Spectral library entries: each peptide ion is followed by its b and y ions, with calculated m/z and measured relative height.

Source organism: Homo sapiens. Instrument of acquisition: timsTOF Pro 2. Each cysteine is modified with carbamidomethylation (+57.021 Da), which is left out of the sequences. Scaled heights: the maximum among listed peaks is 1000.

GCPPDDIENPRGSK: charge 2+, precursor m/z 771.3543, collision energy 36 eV
315.112 ; intensité 606 b3
412.165 ; intensité 1000 b4
544.320 ; intensité 787 y5
900.490 ; intensité 377 y8
1227.596 ; intensité 197 y11
1324.649 ; intensité 738 y12

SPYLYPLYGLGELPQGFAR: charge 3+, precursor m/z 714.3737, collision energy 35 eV
338.182 ; intensité 344 y6++
348.155 ; intensité 110 b3
393.224 ; intensité 164 y3
394.724 ; intensité 191 y7++
450.246 ; intensité 279 y4
461.239 ; intensité 207 b4
572.809 ; intensité 57 y11++
578.305 ; intensité 205 y5
624.303 ; intensité 358 b5
654.341 ; intensité 46 y12++
675.357 ; intensité 1000 y6
721.356 ; intensité 17 b6
759.409 ; intensité 44 y14++
788.441 ; intensité 162 y7
834.440 ; intensité 142 b7
917.484 ; intensité 164 y8
974.505 ; intensité 200 y9
997.503 ; intensité 112 b8
1054.524 ; intensité 120 b9
1087.589 ; intensité 73 y10
1144.611 ; intensité 121 y11
1167.609 ; intensité 19 b10
1224.630 ; intensité 35 b11
1307.674 ; intensité 38 y12
1353.672 ; intensité 49 b12

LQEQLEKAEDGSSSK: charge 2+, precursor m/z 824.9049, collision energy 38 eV
242.150 ; intensité 227 b2
465.230 ; intensité 636 y5
499.251 ; intensité 818 b4
741.378 ; intensité 1000 b6
1184.579 ; intensité 568 b10
1407.660 ; intensité 955 y13

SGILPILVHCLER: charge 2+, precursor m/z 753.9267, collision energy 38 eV
258.145 ; intensité 551 b3
371.229 ; intensité 705 b4
417.246 ; intensité 141 y3
468.282 ; intensité 526 b5
577.276 ; intensité 590 y4
581.366 ; intensité 372 b6
714.335 ; intensité 667 y5
813.404 ; intensité 680 y6
926.488 ; intensité 128 y7
1039.572 ; intensité 667 y8
1136.625 ; intensité 1000 y9

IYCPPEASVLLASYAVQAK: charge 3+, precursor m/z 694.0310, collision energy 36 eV
277.155 ; intensité 535 b2
437.185 ; intensité 434 b3
516.314 ; intensité 303 y5
631.291 ; intensité 111 b5
679.377 ; intensité 344 y6
766.409 ; intensité 344 y7
837.446 ; intensité 1000 y8
950.531 ; intensité 374 y9
1017.471 ; intensité 879 b9

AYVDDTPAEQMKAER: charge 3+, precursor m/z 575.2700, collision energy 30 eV
235.108 ; intensité 382 b2
334.176 ; intensité 618 b3
375.199 ; intensité 569 y3
446.221 ; intensité 520 y7++
481.740 ; intensité 225 y8++
503.294 ; intensité 363 y4
530.266 ; intensité 824 y9++
580.790 ; intensité 108 y10++
634.334 ; intensité 490 y5
638.304 ; intensité 1000 y11++
695.817 ; intensité 686 y12++
745.351 ; intensité 471 y13++
762.393 ; intensité 637 y6
891.435 ; intensité 265 y7
962.472 ; intensité 353 y8
1059.525 ; intensité 647 y9
1160.573 ; intensité 265 y10
1275.600 ; intensité 657 y11
1390.627 ; intensité 108 y12

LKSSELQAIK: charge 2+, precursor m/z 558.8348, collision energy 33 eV
331.234 ; intensité 895 y3
459.293 ; intensité 912 y4
545.293 ; intensité 438 b5
572.377 ; intensité 211 y5
701.419 ; intensité 930 y6
786.436 ; intensité 1000 b7
788.451 ; intensité 790 y7
857.473 ; intensité 368 b8
875.483 ; intensité 895 y8